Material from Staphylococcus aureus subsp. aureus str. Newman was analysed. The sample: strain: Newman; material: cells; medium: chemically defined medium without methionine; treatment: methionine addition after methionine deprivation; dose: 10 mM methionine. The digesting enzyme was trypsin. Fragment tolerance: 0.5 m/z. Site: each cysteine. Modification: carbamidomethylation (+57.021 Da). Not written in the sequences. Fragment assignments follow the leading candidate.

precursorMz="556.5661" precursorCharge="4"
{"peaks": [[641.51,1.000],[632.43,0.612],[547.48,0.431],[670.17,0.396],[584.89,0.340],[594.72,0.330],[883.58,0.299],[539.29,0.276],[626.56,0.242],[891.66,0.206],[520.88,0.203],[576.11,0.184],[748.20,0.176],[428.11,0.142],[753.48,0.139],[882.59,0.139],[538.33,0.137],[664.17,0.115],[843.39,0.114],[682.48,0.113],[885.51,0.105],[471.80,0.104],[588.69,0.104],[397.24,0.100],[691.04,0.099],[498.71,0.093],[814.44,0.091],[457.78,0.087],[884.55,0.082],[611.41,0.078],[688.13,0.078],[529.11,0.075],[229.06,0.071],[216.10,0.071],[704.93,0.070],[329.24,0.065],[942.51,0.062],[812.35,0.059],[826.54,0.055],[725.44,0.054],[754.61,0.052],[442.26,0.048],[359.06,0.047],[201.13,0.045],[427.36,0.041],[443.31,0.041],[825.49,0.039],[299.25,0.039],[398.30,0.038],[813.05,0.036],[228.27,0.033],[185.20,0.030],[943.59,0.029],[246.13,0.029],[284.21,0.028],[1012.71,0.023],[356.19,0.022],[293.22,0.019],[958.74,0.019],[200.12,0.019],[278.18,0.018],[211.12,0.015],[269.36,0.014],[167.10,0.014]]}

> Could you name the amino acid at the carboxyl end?
The residue is lysine (K).

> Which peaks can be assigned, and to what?
641.51 [y11 2+], 632.43 [y5], 670.17 [y18 3+], 584.89 [y10 2+], 594.72 [y16 3+], 891.66 [y16 2+], 520.88 [y9 2+], 576.11 [y10-H2O 2+ or y15 3+], 748.20 [y13 2+], 428.11 [y11 3+], 882.59 [y7], 843.39 [b8], 471.80 [b9 2+], 691.04 [y12 2+], 216.10 [b2], 329.24 [b3], 942.51 [b9], 442.26 [b4], 825.49 [b8-H2O], 943.59 [b9 isotope]

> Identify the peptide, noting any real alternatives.
TNIIGTENVLQSAIHQNVK[Label:13C(6)15N(2)]K[Label:13C(6)15N(2)]
Est. probability: 99%

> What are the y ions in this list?
y5, y7, y9, y10, y11, y12, y13, y16 and y18.

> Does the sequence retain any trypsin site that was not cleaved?
No, none.

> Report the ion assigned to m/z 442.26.
For m/z 442.26, the assignment is b4: the first 4 residues (TNII), charge 1+.